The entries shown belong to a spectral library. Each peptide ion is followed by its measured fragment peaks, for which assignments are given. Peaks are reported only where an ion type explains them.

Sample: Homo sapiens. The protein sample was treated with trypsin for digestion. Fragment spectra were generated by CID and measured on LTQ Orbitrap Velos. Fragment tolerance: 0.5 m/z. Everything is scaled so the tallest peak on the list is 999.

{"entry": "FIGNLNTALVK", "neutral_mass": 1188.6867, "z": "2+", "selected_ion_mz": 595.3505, "masses": [233.2, 261.2, 359.3, 430.3, 432.2, 465.3, 528.4, 531.3, 545.3, 628.5, 645.4, 646.4, 758.4, 759.6, 929.5, 930.6], "heights": [259, 138, 36, 68, 37, 31, 50, 52, 64, 32, 218, 68, 146, 46, 999, 335], "annotation": ["a2+", "b2+", "y3+", "y4+", "b4+", "y9++", "b5-NH3+", "y5+", "b5+", "y6-NH3+", "y6+", "y6+ isotope", "y7+", "y7+ isotope", "y9+", "y9+ isotope"]}
Probability correct: 98%